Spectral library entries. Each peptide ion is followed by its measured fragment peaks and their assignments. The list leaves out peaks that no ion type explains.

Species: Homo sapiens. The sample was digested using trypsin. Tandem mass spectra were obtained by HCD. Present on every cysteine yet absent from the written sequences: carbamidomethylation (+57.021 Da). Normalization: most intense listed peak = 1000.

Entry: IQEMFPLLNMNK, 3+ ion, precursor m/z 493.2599
104.0536;80[immonium M] 120.0814;1000[immonium F] 129.1029;354[y(1)-18] 130.0871;127[y(1)-17] 147.1131;249[y(1)]
183.1495;177[int PL-28] 211.1447;151[int PL] 225.1233;54[b(2)-17] 228.1350;206[int LN] 242.1509;203[b(2)]
244.1304;63[y(2)-17] 246.0914;133[int NM] 258.1089;133[int QE] 261.0903;50[int EM] 261.1569;307[y(2)]
341.2179;54[int LLN] 354.1657;42[b(3)-17] 371.1948;375[b(3)] 389.1512;82[int QEM] 392.1971;187[y(3)]
415.2353;181[y(7)(2+)] 438.2716;72[int PLLN] 489.2127;72[y(4)-17] 502.2334;176[b(4)] 506.2422;323[y(4)]
536.2192;50[int QEMF] 619.3256;750[y(5)] 649.3038;309[b(5)] 732.4048;208[y(6)] 829.4593;223[y(7)]
Conf.: secure

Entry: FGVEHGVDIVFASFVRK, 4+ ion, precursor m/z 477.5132
102.0560;19[immonium E] 110.0722;53[immonium H] 120.0816;1000[immonium F] 129.1031;66[y(1)-18] 130.0870;16[y(1)-17]
147.1136;40[y(1)] 177.1031;24[a(2)] 191.1188;27[int FA-28] 201.1243;30[int VE-28] 205.0982;28[b(2)]
219.1145;19[int FA] 219.1497;17[int VF-28] 229.1190;18[int VE] 247.1451;12[int VF] 267.1097;12[int EH]
275.1803;22[y(4)(2+)] 303.2149;14[y(2)] 318.6970;39[y(5)(2+)] 354.2156;29[y(6)(2+)] 402.2843;46[y(3)]
421.1973;37[b(8)(2+)] 423.2008;12[int GVEH] 427.7496;37[y(7)(2+)] 549.3543;51[y(4)] 587.3251;15[y(16)(3+)]
619.3630;17[y(5)-17] 636.3857;157[y(5)] 707.4235;125[y(6)] 841.3877;65[b(8)] 854.4924;105[y(7)]
954.4639;53[b(9)] 1053.5393;28[b(10)]
Conf.: secure